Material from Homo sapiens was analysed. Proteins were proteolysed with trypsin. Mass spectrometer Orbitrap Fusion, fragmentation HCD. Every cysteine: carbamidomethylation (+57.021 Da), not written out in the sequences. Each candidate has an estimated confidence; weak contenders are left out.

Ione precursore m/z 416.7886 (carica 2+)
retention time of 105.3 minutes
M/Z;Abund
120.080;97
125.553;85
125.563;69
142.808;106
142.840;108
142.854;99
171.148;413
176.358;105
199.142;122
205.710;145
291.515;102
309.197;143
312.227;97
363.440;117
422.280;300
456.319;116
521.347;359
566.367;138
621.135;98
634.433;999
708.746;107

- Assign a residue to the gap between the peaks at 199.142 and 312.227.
  With a residue mass of 113.084, leucine or isoleucine (L/I) matches the gap of 113.085.

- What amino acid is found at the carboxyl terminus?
  Arginine, i.e. R.

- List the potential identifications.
  VVLVLAGR[Label:13C(6)]
Conf.: 0.99

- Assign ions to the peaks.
  309.197 is y3, 422.280 is y4, 521.347 is y5, 634.433 is y6, 199.142 is b2, 312.227 is b3, 171.148 is a2

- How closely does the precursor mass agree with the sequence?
  The calculated m/z equals 416.7892; accordingly, the error equals -1.3 ppm.

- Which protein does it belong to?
  Large ribosomal subunit protein eL27 (RPL27, P61353), residues 10 to 17.

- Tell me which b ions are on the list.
  b2 and b3.

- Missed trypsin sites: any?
  No, none.